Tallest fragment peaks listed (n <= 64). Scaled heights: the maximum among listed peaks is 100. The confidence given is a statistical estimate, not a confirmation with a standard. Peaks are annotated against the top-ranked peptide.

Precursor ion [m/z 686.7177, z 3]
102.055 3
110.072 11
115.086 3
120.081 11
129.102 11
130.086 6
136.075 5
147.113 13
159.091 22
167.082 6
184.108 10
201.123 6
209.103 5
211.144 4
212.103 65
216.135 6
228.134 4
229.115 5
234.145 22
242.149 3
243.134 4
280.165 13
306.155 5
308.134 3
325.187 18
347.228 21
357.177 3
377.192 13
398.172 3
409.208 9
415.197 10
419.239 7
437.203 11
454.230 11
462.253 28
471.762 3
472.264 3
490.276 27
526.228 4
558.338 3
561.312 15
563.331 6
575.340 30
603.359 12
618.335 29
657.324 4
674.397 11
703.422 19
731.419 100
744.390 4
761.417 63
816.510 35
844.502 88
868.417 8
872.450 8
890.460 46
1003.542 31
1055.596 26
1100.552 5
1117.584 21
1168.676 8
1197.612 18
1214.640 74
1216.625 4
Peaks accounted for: 147.113 (y1 +K) | 234.145 (y2 +S) | 347.228 (y3 +L) | 462.253 (y4 +D) | 575.340 (y5 +L) | 761.417 (y6 +W) | 890.460 (y7 +E) | 1003.542 (y8 +L) | 1117.584 (y9 +N) | 1214.640 (y10 +P) | 211.144 (b2 +IP) | 419.239 (b4 +AH) | 490.276 (b5 +A) | 603.359 (b6 +L) | 674.397 (b7 +A) | 731.419 (b8 +G) | 844.502 (b9 +L) | 1055.596 (b11 +PN) | 1168.676 (b12 +L) | 129.102 (y1-H2O) | 130.086 (y1-NH3) | 216.135 (y2-H2O) | 744.390 (y6-NH3) | 872.450 (y7-H2O) | 1100.552 (y9-NH3) | 1197.612 (y10-NH3) | 472.264 (b5-H2O) | 703.422 (a8) | 816.510 (a9) | 184.108 (internal-PN-CO) | 201.123 (internal-LS) | 209.103 (internal-AH) | 212.103 (internal-PN) | 228.134 (internal-NL) | 229.115 (internal-LD) | 242.149 (internal-LAG) | 243.134 (internal-LE) | 306.155 (internal-PAH) | 325.187 (internal-LPN) | 357.177 (internal-NLE) | 377.192 (internal-PAHA) | 415.197 (internal-WLD) | 454.230 (internal-PNLE) | 561.312 (internal-PAHALA) | 102.055 (immonium E) | 110.072 (immonium H) | 159.091 (immonium W)
Possible sequences: {"IPAHALAGLPNLEWLDLSK": "confident"}
Modified residues: none
Elemental formula: C96H152N24O26
Theoretical neutral mass: 2057.1310 Da
Cleavages seen: 16 of 18
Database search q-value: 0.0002
Protein: Similar to Extracellular matrix protein 2 (Matrix glycoprotein SC1/ECM2) (si:dkey-6n6.1, B3DJC8)
Protein positions: 336-354
Species: Danio rerio
Measured neutral mass: 2057.131 Da

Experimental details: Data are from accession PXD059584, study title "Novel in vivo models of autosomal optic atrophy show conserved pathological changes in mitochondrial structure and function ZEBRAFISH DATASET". In terms of species, the sample is from Danio rerio. Sample conditions: material: larval heads. Digest: trypsin. Analysis was carried out on Q Exactive. Peaks come from MaxQuant's processed lists, in which most multiply charged fragments are given as 1+.